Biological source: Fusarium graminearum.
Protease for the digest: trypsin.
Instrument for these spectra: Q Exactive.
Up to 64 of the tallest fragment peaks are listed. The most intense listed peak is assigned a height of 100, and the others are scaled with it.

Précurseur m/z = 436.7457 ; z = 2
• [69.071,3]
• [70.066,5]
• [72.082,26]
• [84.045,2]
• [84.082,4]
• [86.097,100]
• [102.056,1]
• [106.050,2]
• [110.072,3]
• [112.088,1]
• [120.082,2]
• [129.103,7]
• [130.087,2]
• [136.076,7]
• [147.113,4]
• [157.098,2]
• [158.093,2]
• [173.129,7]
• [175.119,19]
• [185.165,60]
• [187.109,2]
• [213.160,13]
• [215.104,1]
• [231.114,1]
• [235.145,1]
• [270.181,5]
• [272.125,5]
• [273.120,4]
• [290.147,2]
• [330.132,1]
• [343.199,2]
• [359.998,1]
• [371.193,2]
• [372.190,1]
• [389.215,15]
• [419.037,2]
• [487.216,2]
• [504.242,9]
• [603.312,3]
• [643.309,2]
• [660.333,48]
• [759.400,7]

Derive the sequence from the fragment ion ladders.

Given a precursor m/z of 436.7457 and a charge of 2+, the neutral mass equals 871.477 Da.

y series from the C-terminal end, starting value H2O + H+ (19.018):
y1 175.119: +156.101 = R
y2 290.147: +115.028 = D
y3 389.215: +99.068 = V
y4 504.242: +115.027 = D
y5 603.312: +99.070 = V
y6 660.333: +57.021 = G
y7 759.400: +99.067 = V
The gap from the last y ion to the whole peptide (MH+) is 113.08, which corresponds to L/I

b-ion series, N-terminus onward, starting at 1.007 (a proton):
b2 213.160: +212.153 = tentatively L/I + V, order unknown
b3 270.181: +57.021 = G

matched_peptide = IVGVDVDR; calculated_mass = 871.476 Da. The ladders do not distinguish L from I.

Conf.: 0.99
Identified fragments: {"immonium V": 72.082, "immonium L/I": 86.097, "immonium R-NH3": 112.088, "internal VG-CO": 129.103, "internal VG": 157.098, "y(1)-NH3": 158.093, "y(1)": 175.119, "a(2)": 185.165, "internal VD-CO": 187.109, "b(2)": 213.160, "internal VD": 215.104, "b(3)": 270.181, "internal GVD": 272.125, "y(2)-NH3": 273.120, "y(2)": 290.147, "internal DVD": 330.132, "internal VGVD": 371.193, "y(3)-NH3": 372.190, "y(3)": 389.215, "y(4)-NH3": 487.216, "y(4)": 504.242, "y(5)": 603.312, "y(6)-NH3": 643.309, "y(6)": 660.333, "y(7)": 759.400}